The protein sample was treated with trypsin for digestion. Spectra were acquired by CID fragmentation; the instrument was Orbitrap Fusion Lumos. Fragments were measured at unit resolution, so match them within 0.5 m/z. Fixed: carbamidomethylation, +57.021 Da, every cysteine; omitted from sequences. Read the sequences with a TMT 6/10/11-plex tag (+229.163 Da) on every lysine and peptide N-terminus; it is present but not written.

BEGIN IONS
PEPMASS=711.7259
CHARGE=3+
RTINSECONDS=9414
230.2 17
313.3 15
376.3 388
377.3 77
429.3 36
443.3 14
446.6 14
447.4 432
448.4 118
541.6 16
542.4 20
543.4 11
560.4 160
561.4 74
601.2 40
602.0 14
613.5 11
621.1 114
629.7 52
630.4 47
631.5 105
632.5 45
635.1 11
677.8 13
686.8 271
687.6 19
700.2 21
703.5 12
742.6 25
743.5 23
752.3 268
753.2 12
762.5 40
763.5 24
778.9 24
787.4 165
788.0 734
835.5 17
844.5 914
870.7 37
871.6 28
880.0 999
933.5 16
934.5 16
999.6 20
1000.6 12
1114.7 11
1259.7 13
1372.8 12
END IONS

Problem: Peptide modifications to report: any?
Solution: No.

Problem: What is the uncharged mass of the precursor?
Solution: Applying (m/z − 1.00728) × 3 yields 2132.156 Da.

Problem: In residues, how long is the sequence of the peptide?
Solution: 17 residues.

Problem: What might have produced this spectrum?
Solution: {"AAAGELQEDSGLMALAK": "high, 99%"}

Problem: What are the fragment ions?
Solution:
376.3: y1
377.3: y1 M+1
429.3: y2-H2O
443.3: b3
447.4: y2
448.4: y2 M+1
542.4: y3-H2O
560.4: y3
561.4: y3 M+1
621.1: b11-H2O 2+
631.5: y4
686.8: b12 2+
742.6: b6
752.3: b13 2+
762.5: y5
763.5: y5 M+1
787.4: b14 2+
999.6: b8
1000.6: b8 M+1
1114.7: b9

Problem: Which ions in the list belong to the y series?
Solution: y1, y2, y3, y4 and y5.

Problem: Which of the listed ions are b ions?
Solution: b3, b6, b8, b9, b12, b13 and b14.

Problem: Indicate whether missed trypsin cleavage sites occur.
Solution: Zero missed sites.